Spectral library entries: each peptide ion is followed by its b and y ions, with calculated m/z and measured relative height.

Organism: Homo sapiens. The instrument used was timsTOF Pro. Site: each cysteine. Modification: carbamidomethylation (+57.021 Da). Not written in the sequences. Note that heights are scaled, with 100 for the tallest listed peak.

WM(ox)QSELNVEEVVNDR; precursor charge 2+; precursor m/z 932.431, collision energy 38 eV
290.146 63 y2
334.122 57 b2
404.189 87 y3
503.257 43 y4
549.213 55 b4
602.326 42 y5
678.255 100 b5
731.368 36 y6
791.339 43 b6
860.411 39 y7
1186.606 44 y10
1315.649 37 y11
1402.681 28 y12

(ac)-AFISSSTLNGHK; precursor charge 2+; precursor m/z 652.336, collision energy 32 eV
261.123 66 b2
374.207 94 b3
455.236 11 y4
461.239 39 b4
756.400 57 y7
843.432 25 y8
930.464 100 y9
1043.548 69 y10
1157.559 36 b11

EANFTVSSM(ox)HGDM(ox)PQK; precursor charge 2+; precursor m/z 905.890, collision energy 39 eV
372.224 100 y3
634.286 80 y5
749.346 74 b7
828.367 9 y7
1149.466 19 y10

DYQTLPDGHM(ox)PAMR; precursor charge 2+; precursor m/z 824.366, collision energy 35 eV
508.204 100 b4
621.285 86 y5
621.288 49 b5
833.368 77 b7
1027.445 50 y9
1027.448 49 b9
1241.577 16 y11

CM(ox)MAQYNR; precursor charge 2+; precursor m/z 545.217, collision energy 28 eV
289.162 48 y2
308.073 36 b2
439.114 27 b3
452.225 68 y3
510.151 51 b4
580.284 87 y4
651.321 34 y5
782.361 100 y6

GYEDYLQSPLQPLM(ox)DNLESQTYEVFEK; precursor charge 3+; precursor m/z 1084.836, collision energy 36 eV
276.155 68 y2
423.224 65 y3
465.162 30 b4
628.225 29 b5
741.309 40 b6
814.398 82 y6
869.368 31 b7
956.400 80 b8
979.956 100 y16²⁺
1043.504 57 y8
1043.985 99 y17²⁺
1149.054 76 y19²⁺
1256.599 27 y21²⁺
1259.579 32 y10
1294.595 28 b11

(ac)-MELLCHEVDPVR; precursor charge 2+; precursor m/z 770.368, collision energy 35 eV
303.101 39 b2
371.240 100 y3
416.185 27 b3
529.269 19 b4
585.336 36 y5
714.378 3 y6
851.437 32 y7
1011.468 25 y8
1124.552 24 y9
1169.497 8 b9

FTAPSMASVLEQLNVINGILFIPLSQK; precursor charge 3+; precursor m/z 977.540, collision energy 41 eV
320.160 52 b3
475.287 82 y4
572.340 77 y5
685.424 42 y6
706.323 35 b7
778.464 77 y14²⁺
793.355 66 b8
892.423 100 b9
945.577 66 y8

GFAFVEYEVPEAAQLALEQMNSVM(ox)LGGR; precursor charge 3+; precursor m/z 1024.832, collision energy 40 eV
289.162 68 y3
522.271 67 b5
648.350 53 y6
651.314 77 b6
735.382 65 y7
849.425 100 y8
980.465 97 y9
1108.524 80 y10
1130.059 75 y21²⁺
1276.112 77 y23²⁺

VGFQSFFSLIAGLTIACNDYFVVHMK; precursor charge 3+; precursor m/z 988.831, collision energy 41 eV
278.153 70 y2
415.212 44 y3
432.224 35 b4
514.281 34 y4
519.256 63 b5
666.325 48 b6
692.313 64 y11²⁺
799.379 51 y13²⁺
813.393 41 b7
884.431 34 y15²⁺
900.425 52 b8
919.950 100 y16²⁺
976.492 23 y17²⁺
1038.508 23 y8
1076.550 35 y19²⁺
1126.593 20 b10
1150.084 54 y20²⁺
1152.551 43 y9
1223.619 41 y21²⁺
1254.652 19 b12
1496.703 19 y12

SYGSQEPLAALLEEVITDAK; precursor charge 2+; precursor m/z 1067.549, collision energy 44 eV
251.103 61 b2
523.215 55 b5
547.309 33 y5
862.394 72 b8
1017.546 100 y9
1130.630 54 y10

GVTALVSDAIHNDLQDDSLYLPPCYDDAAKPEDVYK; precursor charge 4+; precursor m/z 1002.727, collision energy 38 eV
532.790 13 b11²⁺
589.812 80 b12²⁺
835.872 60 y14²⁺
882.924 11 b17²⁺
884.398 46 y15²⁺
940.940 44 y16²⁺
1022.472 100 y17²⁺
1121.055 63 b21²⁺
1180.044 38 y20²⁺
1250.590 45 y11

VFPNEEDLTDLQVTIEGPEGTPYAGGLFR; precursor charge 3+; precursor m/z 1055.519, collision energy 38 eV
322.187 76 y2
435.271 64 y3
492.293 68 y4
549.314 38 y5
632.820 100 y12²⁺
661.330 95 y13²⁺
782.394 33 y15²⁺
832.918 71 y16²⁺
880.468 14 y8
882.452 27 y17²⁺
944.436 52 b8
981.515 12 y9
1038.537 49 y10
1160.511 27 b10
1167.579 25 y11
1264.632 70 y12
1273.595 28 b11
1401.653 39 b12